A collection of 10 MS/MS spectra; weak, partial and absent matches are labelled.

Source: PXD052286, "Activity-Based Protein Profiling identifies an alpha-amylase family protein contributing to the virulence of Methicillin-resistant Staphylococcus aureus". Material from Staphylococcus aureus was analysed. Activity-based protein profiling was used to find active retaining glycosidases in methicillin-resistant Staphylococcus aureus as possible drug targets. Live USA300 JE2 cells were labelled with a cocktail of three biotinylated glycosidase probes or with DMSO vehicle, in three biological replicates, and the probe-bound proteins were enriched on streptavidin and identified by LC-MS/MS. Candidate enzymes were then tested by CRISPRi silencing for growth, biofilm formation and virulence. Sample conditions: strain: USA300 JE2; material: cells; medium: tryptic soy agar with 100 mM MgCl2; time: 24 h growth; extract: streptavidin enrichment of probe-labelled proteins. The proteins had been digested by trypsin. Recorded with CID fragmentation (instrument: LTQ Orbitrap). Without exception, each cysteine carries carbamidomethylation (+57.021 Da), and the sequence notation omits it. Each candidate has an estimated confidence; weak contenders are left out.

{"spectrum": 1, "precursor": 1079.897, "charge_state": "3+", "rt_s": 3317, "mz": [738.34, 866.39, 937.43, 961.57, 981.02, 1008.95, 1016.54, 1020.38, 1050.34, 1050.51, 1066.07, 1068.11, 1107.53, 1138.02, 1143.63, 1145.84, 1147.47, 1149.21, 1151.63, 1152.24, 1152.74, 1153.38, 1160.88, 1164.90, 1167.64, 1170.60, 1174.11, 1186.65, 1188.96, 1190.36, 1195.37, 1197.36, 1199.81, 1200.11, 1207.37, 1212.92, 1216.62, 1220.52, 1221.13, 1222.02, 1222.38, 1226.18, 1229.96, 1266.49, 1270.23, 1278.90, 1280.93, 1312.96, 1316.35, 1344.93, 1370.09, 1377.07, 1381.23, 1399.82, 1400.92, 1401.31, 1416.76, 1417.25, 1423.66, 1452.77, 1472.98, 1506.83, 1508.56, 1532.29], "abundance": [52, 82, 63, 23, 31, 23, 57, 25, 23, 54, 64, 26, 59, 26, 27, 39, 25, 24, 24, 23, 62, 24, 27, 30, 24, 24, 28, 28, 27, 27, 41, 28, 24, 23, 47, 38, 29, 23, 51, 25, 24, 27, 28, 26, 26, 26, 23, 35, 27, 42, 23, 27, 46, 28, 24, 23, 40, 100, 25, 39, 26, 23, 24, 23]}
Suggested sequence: ASLELLNVESAQELGHVVAAVGLAQNFAACR - 0.90
Identified fragments: y6 (738.34), y7 (866.39), y8 (937.43), b19²⁺ (981.02), b20²⁺ (1016.54), y9 (1050.51), b21²⁺ (1066.07), y10 (1107.53), b24²⁺ (1186.65), b27²⁺ (1381.23), b30²⁺ (1532.29)

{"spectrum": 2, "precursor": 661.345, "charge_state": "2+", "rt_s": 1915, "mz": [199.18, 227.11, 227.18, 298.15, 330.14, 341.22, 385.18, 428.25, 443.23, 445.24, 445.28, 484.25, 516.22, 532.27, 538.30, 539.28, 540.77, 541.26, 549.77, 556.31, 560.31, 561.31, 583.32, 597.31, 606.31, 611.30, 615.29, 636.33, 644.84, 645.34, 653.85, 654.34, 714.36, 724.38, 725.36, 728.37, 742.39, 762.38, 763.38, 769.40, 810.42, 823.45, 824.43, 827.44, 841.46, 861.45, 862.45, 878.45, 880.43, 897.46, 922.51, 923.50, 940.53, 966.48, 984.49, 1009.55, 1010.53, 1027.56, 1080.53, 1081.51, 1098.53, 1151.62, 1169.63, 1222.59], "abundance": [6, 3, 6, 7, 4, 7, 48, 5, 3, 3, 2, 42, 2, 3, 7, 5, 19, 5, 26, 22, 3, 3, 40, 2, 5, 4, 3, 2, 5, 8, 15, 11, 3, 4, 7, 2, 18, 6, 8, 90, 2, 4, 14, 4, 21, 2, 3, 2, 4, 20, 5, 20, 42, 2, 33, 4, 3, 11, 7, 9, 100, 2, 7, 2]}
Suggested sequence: FAELVVMSNPSK - 0.90
Identified fragments: b3-H2O (330.14), b4-H2O (443.23), y4 (445.24), y5 (532.27), b5 (560.31), y7 (762.38), y8 (861.45)

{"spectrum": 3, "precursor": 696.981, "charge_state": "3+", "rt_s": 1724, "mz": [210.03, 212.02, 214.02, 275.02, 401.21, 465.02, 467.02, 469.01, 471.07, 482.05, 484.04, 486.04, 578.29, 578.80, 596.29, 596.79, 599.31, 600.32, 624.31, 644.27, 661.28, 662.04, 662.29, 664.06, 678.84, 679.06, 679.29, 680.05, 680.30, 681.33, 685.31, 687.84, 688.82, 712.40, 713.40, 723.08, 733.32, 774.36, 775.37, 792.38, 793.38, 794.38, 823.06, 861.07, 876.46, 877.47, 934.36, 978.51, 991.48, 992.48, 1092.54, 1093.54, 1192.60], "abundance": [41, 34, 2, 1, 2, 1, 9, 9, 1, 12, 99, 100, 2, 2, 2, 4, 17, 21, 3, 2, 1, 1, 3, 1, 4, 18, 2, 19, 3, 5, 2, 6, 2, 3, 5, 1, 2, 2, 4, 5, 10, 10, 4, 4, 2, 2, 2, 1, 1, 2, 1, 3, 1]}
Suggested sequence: NQTNDMTEPYTIGGGTYAR - 0.60
Identified fragments: y11²⁺ (578.29), y11²⁺+i (578.80), y6 (624.31), y7 (681.33), y9-H2O (877.47), b8 (934.36)

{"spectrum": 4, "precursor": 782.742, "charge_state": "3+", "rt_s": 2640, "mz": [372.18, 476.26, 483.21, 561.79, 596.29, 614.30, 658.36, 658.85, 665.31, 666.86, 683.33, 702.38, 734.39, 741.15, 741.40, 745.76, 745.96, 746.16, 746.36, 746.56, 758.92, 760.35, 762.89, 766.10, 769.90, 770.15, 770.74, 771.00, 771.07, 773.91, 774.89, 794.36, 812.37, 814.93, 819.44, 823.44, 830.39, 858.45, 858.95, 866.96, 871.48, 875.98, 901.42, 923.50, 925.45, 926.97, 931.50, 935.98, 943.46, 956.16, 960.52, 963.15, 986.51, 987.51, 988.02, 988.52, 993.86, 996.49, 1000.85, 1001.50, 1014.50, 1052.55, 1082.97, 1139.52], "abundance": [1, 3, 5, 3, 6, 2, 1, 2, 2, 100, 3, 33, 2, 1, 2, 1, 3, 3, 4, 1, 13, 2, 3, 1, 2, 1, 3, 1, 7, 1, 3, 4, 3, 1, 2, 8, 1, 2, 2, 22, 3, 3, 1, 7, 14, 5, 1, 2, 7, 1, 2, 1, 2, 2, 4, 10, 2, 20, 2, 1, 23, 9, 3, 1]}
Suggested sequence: EIEELSELAPLHNPANLMGIR - 0.99
Identified fragments: b3 (372.18), y4 (476.26), b4-H2O (483.21), y10²⁺ (561.79), b5-H2O (596.29), b5 (614.30), y12-NH3²⁺ (658.36), y12-NH3²⁺+i (658.85), y12²⁺ (666.86), b6-H2O (683.33), y13²⁺ (702.38), y14²⁺ (758.92), b7-H2O (812.37), y15-NH3²⁺ (814.93), y15²⁺ (823.44), y16-NH3²⁺ (858.45), y16-NH3²⁺+i (858.95), y16²⁺ (866.96), y8 (871.48), y17²⁺ (923.50), b8-H2O (925.45), b17-H2O²⁺ (926.97), b17²⁺ (935.98), b8 (943.46), a9 (986.51), y18²⁺ (988.02), y18²⁺+i (988.52), b9-H2O (996.49), b18²⁺ (1001.50), b9 (1014.50), y19²⁺ (1052.55)

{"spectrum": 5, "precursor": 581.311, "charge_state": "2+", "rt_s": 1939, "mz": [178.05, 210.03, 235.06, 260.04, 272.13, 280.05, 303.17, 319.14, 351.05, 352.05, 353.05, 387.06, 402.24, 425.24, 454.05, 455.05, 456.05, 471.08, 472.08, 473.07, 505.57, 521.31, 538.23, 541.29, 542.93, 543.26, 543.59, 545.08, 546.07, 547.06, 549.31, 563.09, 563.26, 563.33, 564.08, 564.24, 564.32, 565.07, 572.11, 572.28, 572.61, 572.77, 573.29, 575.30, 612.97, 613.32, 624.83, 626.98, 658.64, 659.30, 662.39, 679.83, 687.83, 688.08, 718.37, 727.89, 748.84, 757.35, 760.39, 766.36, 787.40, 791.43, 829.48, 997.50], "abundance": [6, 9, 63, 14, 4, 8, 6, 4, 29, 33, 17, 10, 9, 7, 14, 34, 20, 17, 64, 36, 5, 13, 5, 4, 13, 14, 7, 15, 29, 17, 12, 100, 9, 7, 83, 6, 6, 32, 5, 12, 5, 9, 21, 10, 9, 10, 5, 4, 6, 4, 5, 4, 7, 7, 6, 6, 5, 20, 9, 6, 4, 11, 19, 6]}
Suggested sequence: GDVVEIFPASK - 0.90
Identified fragments: b3 (272.13), y4 (402.24), y5 (549.31), b6 (613.32), y6 (662.39), b7 (760.39), y7 (791.43), b10-H2O (997.50)

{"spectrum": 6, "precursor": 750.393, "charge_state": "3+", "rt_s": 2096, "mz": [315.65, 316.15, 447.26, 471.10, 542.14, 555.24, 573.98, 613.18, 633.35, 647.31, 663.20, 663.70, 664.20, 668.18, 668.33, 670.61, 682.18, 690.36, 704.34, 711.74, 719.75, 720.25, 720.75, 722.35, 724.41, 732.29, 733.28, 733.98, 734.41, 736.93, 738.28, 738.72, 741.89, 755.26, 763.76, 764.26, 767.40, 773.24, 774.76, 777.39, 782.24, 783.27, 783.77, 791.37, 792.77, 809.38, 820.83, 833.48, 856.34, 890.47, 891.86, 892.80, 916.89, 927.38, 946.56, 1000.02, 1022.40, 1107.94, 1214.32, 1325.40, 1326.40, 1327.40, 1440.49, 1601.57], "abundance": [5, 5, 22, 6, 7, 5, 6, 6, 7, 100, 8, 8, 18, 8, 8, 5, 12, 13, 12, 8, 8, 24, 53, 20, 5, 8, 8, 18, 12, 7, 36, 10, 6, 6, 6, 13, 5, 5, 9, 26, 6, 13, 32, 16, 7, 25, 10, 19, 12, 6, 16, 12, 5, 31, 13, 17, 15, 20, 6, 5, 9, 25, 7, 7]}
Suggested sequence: HIEIQIVGDSYGNVIHLGER - 0.60
Identified fragments: y6 (724.41), b6 (734.41), b7 (833.48), y18²⁺ (1000.02)

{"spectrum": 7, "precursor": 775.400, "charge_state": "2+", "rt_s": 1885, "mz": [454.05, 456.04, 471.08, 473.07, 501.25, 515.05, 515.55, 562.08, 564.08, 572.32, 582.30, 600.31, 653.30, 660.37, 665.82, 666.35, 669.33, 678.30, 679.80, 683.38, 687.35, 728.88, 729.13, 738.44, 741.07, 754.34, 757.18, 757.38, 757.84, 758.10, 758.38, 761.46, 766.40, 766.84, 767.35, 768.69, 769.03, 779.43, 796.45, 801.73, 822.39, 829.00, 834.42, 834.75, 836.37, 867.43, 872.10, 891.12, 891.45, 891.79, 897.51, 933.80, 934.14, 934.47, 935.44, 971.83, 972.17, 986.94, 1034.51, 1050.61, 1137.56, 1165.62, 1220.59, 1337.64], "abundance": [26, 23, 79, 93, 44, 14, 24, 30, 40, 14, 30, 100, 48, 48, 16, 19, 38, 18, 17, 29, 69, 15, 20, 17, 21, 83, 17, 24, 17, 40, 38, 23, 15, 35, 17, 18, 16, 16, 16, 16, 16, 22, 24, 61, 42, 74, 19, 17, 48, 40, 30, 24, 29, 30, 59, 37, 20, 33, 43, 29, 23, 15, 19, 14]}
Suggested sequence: VIAEGNVITPDMYK - 0.90
Identified fragments: y5 (653.30), b7-NH3 (666.35), b7 (683.38), y6 (754.34), precursor-H2O²⁺ (766.40), b8-NH3 (779.43), b8 (796.45), y7 (867.43), b9 (897.51), y10 (1137.56), y12 (1337.64)

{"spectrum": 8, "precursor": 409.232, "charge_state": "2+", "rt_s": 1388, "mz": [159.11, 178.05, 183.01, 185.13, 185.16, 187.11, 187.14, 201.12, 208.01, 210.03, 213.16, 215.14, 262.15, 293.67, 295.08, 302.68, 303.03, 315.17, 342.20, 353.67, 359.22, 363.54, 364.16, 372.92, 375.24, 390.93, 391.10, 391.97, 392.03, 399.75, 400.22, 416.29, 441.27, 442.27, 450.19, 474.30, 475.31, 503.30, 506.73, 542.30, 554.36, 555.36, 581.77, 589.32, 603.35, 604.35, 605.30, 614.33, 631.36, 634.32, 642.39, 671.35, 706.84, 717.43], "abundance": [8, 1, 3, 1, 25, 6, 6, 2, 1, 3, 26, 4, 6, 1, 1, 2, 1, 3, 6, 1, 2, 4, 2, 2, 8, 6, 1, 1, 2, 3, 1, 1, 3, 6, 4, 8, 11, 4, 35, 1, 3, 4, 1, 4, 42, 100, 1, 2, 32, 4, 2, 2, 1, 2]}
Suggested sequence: SVQWGIK - 0.65
Identified fragments: a2 (159.11), b2 (187.11), b3 (315.17), precursor-H2O²⁺ (400.22), y4 (503.30), y5-NH3 (614.33), y5 (631.36), b6 (671.35)

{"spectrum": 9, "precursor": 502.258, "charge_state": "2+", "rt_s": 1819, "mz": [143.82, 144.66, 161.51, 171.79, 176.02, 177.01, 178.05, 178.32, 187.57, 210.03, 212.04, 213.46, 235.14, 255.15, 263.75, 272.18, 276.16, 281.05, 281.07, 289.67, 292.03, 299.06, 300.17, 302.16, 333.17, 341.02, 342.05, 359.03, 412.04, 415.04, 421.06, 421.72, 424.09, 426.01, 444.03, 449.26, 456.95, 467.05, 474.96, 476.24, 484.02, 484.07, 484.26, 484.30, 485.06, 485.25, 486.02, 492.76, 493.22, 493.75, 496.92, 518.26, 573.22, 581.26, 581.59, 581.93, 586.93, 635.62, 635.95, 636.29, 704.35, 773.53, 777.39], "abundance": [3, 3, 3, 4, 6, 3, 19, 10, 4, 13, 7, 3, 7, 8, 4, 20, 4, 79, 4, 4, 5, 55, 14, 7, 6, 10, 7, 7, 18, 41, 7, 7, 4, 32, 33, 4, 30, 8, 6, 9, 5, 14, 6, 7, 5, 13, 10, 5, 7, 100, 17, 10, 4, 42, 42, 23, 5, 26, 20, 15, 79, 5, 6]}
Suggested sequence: WLDLAEEK - 0.70
Identified fragments: a2 (272.18), y2 (276.16), b2 (300.17), y4 (476.24), precursor-NH3²⁺ (493.75), y6 (704.35)

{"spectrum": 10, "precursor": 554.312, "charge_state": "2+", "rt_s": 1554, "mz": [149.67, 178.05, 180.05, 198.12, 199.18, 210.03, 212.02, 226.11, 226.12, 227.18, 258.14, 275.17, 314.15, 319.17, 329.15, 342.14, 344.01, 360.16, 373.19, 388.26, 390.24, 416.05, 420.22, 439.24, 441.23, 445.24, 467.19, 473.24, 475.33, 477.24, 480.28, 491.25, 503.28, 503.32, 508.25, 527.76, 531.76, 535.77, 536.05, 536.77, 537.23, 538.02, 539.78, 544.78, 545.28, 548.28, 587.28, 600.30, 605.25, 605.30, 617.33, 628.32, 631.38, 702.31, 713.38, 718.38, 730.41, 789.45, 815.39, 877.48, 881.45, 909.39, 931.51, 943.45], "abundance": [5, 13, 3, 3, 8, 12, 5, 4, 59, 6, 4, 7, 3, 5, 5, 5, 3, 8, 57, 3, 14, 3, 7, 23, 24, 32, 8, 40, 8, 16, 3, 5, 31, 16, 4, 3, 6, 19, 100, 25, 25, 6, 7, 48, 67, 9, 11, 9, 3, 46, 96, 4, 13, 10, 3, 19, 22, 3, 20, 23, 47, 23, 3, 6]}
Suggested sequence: LIYIGAGTSGR - 0.95
Identified fragments: a2 (199.18), b2 (227.18), y3 (319.17), b3 (390.24), y4 (420.22), y9²⁺ (441.23), a4 (475.33), y5 (477.24), b4 (503.32), y6 (548.28), y7-H2O (587.28), y7 (605.30), b6 (631.38), y8 (718.38), b8 (789.45), y9 (881.45)